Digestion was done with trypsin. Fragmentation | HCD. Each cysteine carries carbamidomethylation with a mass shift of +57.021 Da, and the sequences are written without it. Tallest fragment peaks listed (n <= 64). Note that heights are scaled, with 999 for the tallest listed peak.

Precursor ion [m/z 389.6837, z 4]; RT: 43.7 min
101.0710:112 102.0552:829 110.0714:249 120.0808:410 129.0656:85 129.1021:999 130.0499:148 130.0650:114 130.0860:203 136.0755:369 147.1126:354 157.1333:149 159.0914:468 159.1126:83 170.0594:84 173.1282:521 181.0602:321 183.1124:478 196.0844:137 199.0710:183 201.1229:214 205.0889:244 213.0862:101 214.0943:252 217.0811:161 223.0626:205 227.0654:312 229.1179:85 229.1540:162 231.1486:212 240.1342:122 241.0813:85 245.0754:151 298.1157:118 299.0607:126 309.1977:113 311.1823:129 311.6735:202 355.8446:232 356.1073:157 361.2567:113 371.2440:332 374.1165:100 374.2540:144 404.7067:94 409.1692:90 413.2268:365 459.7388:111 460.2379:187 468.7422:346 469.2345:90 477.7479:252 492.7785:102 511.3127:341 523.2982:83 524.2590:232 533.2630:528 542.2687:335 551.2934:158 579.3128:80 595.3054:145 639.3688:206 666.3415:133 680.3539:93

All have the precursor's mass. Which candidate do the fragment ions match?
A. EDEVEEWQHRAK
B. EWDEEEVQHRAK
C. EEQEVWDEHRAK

A, namely EDEVEEWQHRAK. The b and y ion matches total 9 for A, 4 for B and 3 for C.

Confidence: 99%
Annotation: 101.0710 [immonium Q] | 102.0552 [a1] | 110.0714 [immonium H] | 129.1021 [y1-H2O] | 130.0860 [y1-NH3] | 147.1126 [y1] | 159.0914 [immonium W] | 201.1229 [y2-NH3] | 217.0811 [a2] | 227.0654 [b2-H2O] | 229.1179 [internal EV] | 245.0754 [b2] | 311.6735 [y5-NH3++] | 356.1073 [b3-H2O] | 374.1165 [b3] | 374.2540 [y3] | 404.7067 [y6-NH3++] | 413.2268 [y6++] | 468.7422 [y7-H2O++] | 469.2345 [y7-NH3++] | 477.7479 [y7++] | 511.3127 [y4] | 533.2630 [y8-H2O++] | 542.2687 [y8++] | 639.3688 [y5]